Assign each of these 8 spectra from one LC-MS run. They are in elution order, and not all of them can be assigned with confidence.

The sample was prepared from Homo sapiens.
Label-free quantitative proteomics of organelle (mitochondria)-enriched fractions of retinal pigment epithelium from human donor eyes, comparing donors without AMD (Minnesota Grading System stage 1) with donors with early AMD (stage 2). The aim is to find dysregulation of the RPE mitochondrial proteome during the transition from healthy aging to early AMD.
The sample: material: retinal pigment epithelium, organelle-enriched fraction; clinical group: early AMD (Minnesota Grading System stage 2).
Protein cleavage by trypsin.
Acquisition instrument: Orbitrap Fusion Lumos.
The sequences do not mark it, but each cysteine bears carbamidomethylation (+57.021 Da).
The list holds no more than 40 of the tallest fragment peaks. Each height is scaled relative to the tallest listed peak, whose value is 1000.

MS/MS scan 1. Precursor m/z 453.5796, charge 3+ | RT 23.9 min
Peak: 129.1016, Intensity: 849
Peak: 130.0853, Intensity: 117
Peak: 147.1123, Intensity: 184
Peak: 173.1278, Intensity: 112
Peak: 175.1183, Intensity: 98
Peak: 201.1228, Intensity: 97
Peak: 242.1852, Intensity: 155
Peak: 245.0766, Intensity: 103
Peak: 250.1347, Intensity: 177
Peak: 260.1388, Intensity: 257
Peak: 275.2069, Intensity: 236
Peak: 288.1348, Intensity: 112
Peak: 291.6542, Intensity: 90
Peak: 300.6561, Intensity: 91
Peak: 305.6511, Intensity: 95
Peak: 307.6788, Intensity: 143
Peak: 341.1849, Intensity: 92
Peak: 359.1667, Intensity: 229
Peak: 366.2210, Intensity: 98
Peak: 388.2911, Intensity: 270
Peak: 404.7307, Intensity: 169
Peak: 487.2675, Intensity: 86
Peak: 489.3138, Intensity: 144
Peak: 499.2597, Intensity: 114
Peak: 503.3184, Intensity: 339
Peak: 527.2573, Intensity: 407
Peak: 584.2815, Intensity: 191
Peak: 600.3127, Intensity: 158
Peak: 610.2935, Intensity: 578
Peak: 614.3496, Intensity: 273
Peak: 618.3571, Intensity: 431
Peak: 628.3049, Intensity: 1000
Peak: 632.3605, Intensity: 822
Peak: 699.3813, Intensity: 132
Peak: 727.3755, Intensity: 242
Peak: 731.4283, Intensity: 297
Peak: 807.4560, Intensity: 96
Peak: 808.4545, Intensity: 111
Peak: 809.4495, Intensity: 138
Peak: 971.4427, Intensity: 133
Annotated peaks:
y1-H2O	129.10
y1-NH3	130.09
y1	147.11
internal TV-CO	173.13
internal TV	201.12
internal LK	242.19
internal ED	245.08
y2	275.21
b6-H2O^2	305.65
y5-H2O^2	307.68
b3	359.17
y6^2	366.22
y3	388.29
a5	499.26
y4	503.32
b5	527.26
a6	600.31
b6-H2O	610.29
y5-H2O	614.35
b6	628.30
y5	632.36
a7	699.38
b7	727.38
y6	731.43
b9	971.44
Best match: SDRPATVEDLKK
ID confidence: 99%
Could also be: nothing close

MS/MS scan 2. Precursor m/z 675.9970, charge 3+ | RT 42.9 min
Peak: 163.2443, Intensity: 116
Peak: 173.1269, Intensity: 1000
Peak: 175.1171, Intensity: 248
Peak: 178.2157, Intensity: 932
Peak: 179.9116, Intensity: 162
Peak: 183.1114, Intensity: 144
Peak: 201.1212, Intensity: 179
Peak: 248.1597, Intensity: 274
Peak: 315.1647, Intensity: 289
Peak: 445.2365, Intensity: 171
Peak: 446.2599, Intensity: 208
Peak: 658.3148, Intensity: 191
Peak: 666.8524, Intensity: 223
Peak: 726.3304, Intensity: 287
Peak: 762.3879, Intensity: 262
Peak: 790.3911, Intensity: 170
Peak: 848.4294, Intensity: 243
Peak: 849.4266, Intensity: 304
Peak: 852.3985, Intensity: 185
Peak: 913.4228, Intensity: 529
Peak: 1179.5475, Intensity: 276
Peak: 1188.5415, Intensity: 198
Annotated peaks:
a2	173.13
b2-H2O	183.11
b2	201.12
y2	248.16
b3	315.16
y4	446.26
y12^2	726.33
y7	790.39
y15^2	913.42
Best match: SINFLHQVCHDQTPTTK
ID confidence: 90%
Could also be: nothing close

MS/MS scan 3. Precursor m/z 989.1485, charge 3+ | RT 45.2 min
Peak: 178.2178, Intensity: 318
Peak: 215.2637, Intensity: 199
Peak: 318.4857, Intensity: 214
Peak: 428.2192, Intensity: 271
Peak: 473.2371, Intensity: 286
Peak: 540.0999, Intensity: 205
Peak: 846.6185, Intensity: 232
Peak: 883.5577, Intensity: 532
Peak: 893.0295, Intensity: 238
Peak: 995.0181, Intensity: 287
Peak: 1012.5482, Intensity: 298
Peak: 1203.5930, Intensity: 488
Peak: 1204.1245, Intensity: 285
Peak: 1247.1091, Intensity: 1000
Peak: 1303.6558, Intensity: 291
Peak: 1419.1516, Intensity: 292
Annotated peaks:
b5	473.24
y16^2	995.02
y8	1012.55
y21^2	1203.59
y22^2	1247.11
y23^2	1303.66
Best match: TGSNISGASSDISLDEQYKHQLEETKK
ID confidence: 60%
Could also be: nothing close

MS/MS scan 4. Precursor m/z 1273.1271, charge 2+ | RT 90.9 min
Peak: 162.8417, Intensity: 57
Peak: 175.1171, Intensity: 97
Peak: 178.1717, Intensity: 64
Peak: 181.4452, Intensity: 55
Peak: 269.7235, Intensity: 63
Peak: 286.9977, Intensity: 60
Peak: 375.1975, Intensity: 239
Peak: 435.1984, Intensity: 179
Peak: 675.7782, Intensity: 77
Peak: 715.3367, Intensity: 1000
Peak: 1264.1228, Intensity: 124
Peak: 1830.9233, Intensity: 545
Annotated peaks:
y1	175.12
y3	375.20
b3	435.20
y6	715.34
parent-H2O^2	1264.12
b18	1830.92
Best match: RYDVGAPSSITISLPGTDPQDAER
ID confidence: 60%
Could also be: nothing close

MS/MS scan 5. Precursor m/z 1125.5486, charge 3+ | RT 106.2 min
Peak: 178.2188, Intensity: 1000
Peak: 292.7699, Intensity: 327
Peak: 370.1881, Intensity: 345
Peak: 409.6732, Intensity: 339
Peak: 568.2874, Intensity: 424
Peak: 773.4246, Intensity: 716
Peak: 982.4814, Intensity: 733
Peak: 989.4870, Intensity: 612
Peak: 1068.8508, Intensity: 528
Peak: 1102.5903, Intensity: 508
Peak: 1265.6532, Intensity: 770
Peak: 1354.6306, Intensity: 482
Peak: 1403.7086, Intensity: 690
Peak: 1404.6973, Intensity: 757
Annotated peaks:
b5	568.29
y8	773.42
y10	989.49
y27^3	1068.85
y11	1102.59
y12	1265.65
y23^2	1354.63
Best match: VAPYHVQYTCLHENLFHYLTDIQGSGGVR
ID confidence: 60%
Could also be: nothing close

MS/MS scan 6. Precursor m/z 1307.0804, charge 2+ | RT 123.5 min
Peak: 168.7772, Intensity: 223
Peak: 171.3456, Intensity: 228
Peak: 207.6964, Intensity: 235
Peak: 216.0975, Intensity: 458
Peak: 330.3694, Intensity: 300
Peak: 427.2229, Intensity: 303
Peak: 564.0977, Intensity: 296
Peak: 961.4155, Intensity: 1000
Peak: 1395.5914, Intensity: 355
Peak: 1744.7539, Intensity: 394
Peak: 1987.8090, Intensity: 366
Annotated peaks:
b2	216.10
y7	961.42
y11	1395.59
y16	1987.81
Best match: SQVPTIDQDYASAFEPMNEWER
ID confidence: 60%
Could also be: nothing close

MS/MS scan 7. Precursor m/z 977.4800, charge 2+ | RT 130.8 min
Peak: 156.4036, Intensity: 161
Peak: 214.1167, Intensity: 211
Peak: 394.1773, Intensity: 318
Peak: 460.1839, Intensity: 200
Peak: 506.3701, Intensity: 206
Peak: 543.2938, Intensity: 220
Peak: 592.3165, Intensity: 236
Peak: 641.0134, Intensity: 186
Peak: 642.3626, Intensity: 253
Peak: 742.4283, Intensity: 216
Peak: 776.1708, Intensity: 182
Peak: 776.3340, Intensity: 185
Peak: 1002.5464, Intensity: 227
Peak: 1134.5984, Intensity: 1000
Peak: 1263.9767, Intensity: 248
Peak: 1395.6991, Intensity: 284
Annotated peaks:
b2	214.12
y3	394.18
b4	460.18
internal PGAAFV	543.29
y5	592.32
y11	1134.60
y13	1395.70
Best match: VNMDVNFPGAAFVVVSCK
ID confidence: 90%
Could also be: nothing close

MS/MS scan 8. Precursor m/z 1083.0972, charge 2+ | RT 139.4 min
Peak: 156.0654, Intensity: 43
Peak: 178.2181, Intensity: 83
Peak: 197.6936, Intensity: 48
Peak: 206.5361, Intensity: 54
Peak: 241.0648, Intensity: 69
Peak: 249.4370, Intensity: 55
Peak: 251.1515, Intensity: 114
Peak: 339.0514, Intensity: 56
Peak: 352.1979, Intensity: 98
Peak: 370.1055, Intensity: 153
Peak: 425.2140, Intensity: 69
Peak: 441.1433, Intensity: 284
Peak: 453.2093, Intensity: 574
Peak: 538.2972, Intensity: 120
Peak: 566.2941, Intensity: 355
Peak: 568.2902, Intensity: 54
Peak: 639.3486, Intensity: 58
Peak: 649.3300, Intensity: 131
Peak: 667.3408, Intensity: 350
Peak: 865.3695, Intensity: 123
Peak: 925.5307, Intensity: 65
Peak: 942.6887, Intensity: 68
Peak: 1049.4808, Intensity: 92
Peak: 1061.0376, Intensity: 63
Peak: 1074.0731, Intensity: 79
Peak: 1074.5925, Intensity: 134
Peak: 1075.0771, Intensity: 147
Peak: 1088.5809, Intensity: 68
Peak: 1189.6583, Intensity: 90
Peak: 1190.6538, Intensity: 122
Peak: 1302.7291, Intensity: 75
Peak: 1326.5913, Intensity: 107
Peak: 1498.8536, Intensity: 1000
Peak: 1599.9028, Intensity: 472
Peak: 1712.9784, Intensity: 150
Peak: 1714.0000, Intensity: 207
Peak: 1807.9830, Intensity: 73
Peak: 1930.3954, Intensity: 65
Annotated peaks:
internal IH	251.15
internal HLT	352.20
a4	425.21
b4	453.21
a5	538.30
b5	566.29
a6	639.35
b6-H2O	649.33
b6	667.34
y17^2	925.53
parent-NH3^2	1074.59
y11	1189.66
y11 isotope	1190.65
y12	1302.73
y14	1498.85
y15	1599.90
y16	1712.98
Best match: DSIHLTPVLTSSILNQLTGR
ID confidence: 90%
Could also be: nothing close